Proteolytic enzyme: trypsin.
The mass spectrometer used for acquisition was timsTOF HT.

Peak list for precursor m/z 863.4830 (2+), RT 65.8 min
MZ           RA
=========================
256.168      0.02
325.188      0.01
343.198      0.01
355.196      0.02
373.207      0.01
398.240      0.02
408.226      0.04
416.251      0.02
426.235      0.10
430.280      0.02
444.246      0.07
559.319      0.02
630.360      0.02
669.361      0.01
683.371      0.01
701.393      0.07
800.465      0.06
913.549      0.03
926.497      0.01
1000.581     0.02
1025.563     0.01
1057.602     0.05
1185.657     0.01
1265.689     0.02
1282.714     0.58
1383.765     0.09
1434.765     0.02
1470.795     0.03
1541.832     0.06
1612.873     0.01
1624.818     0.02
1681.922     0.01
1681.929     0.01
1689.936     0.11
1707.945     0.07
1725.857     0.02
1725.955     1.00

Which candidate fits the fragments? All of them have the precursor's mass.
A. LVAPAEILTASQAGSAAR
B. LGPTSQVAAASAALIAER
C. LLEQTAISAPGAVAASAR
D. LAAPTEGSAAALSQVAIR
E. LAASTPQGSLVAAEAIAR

Answer: E, LAASTPQGSLVAAEAIAR. b and y ion matches: 2 for A, 2 for B, 1 for C, 4 for D and 20 for E.

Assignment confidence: 99%
Ions assigned: y4 (430.280), y5 (559.319), y6 (630.360), y7 (701.393), y8 (800.465), y9 (913.549), y10 (1000.581), y11 (1057.602), y12 (1185.657), y13 (1282.714), y14 (1383.765), y15 (1470.795), y16 (1541.832), y17 (1612.873), b3 (256.168), b4 (343.198), b5 (444.246), b7 (669.361), b10 (926.497), b11 (1025.563), y13-NH3 (1265.689), b4-H2O (325.188), b5-H2O (426.235), a5 (416.251), precursor (1725.955)